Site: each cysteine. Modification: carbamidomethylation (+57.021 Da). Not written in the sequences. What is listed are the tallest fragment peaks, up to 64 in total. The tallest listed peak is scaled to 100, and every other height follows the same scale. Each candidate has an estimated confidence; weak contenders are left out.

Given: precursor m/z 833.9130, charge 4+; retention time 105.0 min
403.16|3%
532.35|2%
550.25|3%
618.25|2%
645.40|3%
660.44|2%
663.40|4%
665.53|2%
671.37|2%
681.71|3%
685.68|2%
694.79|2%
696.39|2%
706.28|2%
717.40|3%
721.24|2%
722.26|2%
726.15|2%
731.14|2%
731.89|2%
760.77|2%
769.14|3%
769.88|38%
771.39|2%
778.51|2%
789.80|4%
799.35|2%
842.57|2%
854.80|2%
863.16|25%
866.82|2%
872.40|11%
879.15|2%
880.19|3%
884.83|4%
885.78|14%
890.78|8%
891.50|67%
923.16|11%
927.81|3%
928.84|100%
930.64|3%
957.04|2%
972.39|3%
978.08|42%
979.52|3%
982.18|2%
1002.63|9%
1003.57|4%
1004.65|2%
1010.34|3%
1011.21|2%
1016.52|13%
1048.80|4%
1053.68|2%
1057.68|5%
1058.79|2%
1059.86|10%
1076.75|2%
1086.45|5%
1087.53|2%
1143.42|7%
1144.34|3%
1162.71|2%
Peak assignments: 403.16 [b4]; 550.25 [b5]; 645.40 [b6-H2O]; 663.40 [b6]; 769.88 [y13(2+)]; 930.64 [y8]; 1057.68 [y18(2+)]
Rank 1: SAEDFLGTKVNGCVMSVPVYFTDAQRKALE [0.90]
Modifications: only the fixed ones
Molecular formula: C146H230N38O47S2
Theoretical neutral mass: 3331.6217 Da
Precursor mass error: +0.4 ppm
Matched intensity: 12%
Bond coverage: 6 of 29
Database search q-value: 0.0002
Measured neutral mass: 3331.623 Da

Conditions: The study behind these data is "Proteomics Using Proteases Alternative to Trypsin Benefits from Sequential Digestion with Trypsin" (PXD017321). Species: Schizosaccharomyces pombe OY26. Recorded for this sample: strain: oy26; material: whole cell lysate; extract: in-gel digest with GluC. Peptides were generated by digestion with Glu-C. Acquisition details: instrument LTQ Orbitrap Elite, fragmentation CID. Fragment tolerance: 0.5 m/z.